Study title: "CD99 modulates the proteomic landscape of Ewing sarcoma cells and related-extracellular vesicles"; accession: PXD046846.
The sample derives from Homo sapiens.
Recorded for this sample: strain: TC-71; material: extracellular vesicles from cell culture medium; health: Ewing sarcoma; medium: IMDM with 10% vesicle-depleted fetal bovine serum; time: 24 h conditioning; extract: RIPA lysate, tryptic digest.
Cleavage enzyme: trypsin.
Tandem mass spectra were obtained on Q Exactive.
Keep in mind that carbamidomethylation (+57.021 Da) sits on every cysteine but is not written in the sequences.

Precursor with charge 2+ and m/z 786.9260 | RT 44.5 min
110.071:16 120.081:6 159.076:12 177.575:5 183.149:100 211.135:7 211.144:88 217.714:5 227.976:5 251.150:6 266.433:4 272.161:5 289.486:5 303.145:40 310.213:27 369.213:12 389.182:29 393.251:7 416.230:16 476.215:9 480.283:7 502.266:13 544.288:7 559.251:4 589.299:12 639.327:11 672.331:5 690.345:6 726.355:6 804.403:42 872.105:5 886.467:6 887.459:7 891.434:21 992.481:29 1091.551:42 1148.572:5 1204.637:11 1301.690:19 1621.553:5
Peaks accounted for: 303.15 -> y2 +HF, 416.23 -> y3 +I, 544.29 -> y4 +Q, 804.40 -> y6 +PY, 891.43 -> y7 +S, 992.48 -> y8 +T, 1091.55 -> y9 +V, 1204.64 -> y10 +I, 1301.69 -> y11 +P, 159.08 -> b2 +TG, 272.16 -> b3 +I, 369.21 -> b4 +P, 183.15 -> internal-IP-CO, 211.14 -> internal-IP, 251.15 -> internal-IH, 310.21 -> internal-PIV, 389.18 -> internal-PYQ, 476.22 -> internal-SPYQ, 502.27 -> internal-PYQI, 639.33 -> internal-PYQIH, 110.07 -> immonium H, 120.08 -> immonium F
Plausible peptides:
1. TGIPIVTSPYQIHF, very strong, 99%
Modifications: none
Elemental formula: C75H113N17O20
Monoisotopic mass: 1571.8348 Da
Termini: one end was not made by the enzyme
Order not shown by the fragments: T1-G2, P9-Y10, H13-F14